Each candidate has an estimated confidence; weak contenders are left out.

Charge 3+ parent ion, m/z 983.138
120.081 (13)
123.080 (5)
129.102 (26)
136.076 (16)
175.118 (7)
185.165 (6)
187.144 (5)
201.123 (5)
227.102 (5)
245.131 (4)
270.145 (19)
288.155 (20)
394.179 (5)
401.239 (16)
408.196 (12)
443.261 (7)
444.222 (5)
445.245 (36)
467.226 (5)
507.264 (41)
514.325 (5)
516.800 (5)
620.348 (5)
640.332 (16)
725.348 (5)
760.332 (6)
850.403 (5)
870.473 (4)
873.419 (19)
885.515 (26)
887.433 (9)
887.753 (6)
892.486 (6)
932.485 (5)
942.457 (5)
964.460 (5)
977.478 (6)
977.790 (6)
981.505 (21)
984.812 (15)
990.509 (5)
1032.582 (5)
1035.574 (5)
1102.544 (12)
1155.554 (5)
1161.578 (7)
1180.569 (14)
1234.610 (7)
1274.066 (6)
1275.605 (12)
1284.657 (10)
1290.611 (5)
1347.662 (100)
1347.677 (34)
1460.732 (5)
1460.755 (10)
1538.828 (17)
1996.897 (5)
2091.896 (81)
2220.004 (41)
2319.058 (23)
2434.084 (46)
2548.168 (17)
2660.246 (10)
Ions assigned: no ion series assigned
Likeliest peptide: unassigned
Observed mass: 2946.392 Da

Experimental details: The study covers Homo sapiens and Mus musculus. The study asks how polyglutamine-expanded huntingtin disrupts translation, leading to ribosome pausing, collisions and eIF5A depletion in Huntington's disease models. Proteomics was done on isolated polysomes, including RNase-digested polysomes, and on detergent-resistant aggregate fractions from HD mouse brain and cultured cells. Conditions of this sample: method: HCD, Orbitrap MS/MS peak list (MaxQuant). Digest: trypsin. Fragments with a clear isotope pattern were recalculated as singly charged ions.